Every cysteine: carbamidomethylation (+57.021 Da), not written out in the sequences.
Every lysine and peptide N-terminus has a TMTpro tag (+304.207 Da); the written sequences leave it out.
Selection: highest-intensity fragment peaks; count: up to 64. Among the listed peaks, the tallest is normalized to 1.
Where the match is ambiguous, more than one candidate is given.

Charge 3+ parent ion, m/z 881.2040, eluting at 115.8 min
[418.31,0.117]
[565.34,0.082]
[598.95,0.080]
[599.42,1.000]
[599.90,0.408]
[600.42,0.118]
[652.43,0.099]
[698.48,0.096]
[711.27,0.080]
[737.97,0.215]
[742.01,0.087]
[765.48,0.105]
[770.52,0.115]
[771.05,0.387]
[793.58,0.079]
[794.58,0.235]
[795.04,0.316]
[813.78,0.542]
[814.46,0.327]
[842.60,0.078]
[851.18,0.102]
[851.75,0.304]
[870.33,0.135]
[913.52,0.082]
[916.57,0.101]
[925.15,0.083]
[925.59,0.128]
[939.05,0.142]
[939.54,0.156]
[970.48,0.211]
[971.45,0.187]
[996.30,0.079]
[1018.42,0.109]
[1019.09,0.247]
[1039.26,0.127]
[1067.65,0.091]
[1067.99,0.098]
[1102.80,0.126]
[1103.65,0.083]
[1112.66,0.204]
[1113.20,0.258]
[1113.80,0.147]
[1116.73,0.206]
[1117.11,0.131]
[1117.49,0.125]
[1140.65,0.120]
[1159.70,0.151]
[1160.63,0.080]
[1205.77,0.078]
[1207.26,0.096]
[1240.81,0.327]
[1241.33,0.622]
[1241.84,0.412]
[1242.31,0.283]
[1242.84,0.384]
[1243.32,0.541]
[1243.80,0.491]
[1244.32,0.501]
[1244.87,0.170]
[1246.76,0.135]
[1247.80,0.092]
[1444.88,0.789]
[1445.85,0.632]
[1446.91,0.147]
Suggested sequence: LFSLKPTSGPVLTVTLFGR (99%)
PTMs: only the fixed ones
Formula: C112[13C]14H207N25[15N]4O31
Theoretical neutral mass: 2640.5864 Da
Matched intensity: 32%
Bond coverage: 10 of 18
Residues the ladder does not order: P6-T7, P10-L12, T13-F17, G18-R19
Peak annotations: y7 793.58, y10 1102.80, y11 1159.70, y12 1246.76, y14 1444.88, y15^2+ 939.54, y17^2+ 1039.26, y18^2+ 1112.66, b1 418.31, b2 565.34, b3 652.43, b4 765.48, b5^2+ 599.42, b7^2+ 698.48, b8^2+ 742.01, b9^2+ 770.52, b12^2+ 925.15, b17^2+ 1205.77, y10 iso1 1103.65, y11 iso1 1160.63, y12 iso1 1247.80, y14 iso1 1445.85

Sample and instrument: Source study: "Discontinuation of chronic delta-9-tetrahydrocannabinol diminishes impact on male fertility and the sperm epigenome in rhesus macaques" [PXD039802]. Organism: Macaca mulatta. Sample conditions: run type: fraction series; material: seminal fluid; mixed conditions: pre-THC, moderate THC, heavy THC and post-discontinuation samples plus pooled reference. Enzyme used for proteolysis: trypsin. The spectra were recorded on Orbitrap Fusion. Expect fragment mass errors of up to 0.5 m/z.